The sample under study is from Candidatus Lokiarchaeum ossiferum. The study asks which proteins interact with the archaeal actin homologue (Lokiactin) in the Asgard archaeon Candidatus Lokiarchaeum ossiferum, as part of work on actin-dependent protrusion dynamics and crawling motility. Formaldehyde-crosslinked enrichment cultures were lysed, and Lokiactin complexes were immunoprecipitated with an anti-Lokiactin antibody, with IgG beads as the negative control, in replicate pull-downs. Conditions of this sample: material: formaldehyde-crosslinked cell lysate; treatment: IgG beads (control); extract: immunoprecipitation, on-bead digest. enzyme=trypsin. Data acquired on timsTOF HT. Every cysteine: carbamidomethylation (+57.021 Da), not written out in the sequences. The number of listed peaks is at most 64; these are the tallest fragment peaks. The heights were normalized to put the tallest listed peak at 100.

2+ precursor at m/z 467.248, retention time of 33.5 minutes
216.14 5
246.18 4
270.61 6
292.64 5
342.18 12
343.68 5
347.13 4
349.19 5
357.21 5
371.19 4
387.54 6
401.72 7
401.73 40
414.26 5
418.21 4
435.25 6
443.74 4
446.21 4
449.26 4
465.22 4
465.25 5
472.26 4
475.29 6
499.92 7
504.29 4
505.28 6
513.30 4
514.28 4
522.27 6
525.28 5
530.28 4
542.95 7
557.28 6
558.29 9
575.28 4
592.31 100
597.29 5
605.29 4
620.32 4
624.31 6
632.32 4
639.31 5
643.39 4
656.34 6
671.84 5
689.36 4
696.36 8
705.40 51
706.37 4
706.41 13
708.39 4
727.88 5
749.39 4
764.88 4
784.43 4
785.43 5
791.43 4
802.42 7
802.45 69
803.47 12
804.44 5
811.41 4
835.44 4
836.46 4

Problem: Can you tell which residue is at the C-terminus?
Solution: Lysine [K].

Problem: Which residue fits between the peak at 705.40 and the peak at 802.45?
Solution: Delta = 97.05; match: proline (P) (residue mass 97.05).

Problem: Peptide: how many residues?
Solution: Peptide length = 8 residues.

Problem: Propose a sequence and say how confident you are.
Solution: MPISMQVK - confident

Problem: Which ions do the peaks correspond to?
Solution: 246.18 -> y2 | 342.18 -> b3 | 357.21 -> y3-17 | 401.73 -> y7^2+ | 505.28 -> y4 | 557.28 -> internal PISMQ | 575.28 -> y5-17 | 592.31 -> y5 | 656.34 -> internal PISMQV | 705.40 -> y6 | 784.43 -> y7-18 | 802.45 -> y7